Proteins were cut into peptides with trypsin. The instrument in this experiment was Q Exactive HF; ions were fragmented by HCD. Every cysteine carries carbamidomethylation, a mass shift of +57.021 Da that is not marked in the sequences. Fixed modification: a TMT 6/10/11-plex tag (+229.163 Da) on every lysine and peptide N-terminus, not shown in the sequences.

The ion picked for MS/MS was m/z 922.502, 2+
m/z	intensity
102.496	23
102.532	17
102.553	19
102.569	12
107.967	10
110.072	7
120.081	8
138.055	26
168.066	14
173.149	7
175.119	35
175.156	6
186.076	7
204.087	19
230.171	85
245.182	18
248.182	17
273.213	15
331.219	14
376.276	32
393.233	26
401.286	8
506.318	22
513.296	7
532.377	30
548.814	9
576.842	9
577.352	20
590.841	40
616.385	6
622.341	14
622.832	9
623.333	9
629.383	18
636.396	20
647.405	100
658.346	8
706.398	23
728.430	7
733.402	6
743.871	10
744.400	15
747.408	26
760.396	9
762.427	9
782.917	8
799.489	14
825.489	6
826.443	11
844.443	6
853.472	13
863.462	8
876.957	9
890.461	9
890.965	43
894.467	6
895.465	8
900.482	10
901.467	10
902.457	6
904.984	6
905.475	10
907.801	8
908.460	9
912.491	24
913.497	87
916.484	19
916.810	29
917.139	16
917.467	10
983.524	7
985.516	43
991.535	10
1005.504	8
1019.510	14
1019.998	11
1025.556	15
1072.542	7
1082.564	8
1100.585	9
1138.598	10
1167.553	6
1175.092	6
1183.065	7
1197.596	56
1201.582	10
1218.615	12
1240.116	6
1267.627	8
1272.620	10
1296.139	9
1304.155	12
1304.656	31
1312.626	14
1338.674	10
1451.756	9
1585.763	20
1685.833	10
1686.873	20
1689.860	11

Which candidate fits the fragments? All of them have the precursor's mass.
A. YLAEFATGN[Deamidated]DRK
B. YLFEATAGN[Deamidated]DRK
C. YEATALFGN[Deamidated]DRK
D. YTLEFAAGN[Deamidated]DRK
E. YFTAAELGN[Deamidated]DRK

A: YLAEFATGN[Deamidated]DRK. Counting the matched b and y ions gives 18 for A, 14 for B, 10 for C, 10 for D and 10 for E.

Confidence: 99%
Assignments:
120.081  imm(F)
230.171  intact tag
376.276  y1+
393.233  b1+
506.318  b2+
532.377  y2+
577.352  b3+
629.383  y3-H2O+
647.405  y3+
706.398  b4+
762.427  y4+
853.472  b5+
913.497  precursor-H2O++
991.535  y7+
1025.556  b7+
1082.564  b8+
1138.598  y8+
1197.596  b9+
1267.627  y9+
1312.626  b10+
1338.674  y10+
1451.756  y11+